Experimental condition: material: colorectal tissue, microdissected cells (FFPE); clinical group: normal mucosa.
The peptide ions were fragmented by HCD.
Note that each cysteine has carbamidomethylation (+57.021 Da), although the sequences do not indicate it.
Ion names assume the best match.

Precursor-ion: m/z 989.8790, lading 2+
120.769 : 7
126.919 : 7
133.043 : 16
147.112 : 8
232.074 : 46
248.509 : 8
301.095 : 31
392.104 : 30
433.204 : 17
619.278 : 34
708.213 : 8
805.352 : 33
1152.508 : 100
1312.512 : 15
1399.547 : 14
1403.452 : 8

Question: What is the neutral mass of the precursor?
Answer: With 1.00728 as the proton mass, (m/z − 1.00728) × 2 = 1977.743 Da.

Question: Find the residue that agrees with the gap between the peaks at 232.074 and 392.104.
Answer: The gap equals 160.030 and corresponds to cysteine (C) with carbamidomethylation, which has a residue mass of 160.031.

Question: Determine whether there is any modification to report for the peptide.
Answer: No reportable modification.

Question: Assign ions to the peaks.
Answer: 133.043 imm(C(cam)), 147.112 y1, 232.074 b2, 392.104 b3, 433.204 y4, 619.278 y5, 805.352 y6, 1152.508 y9, 1399.547 y11

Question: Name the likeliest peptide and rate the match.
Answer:
1) ACCSTSCPSYWWNGDK (almost certain, 99%)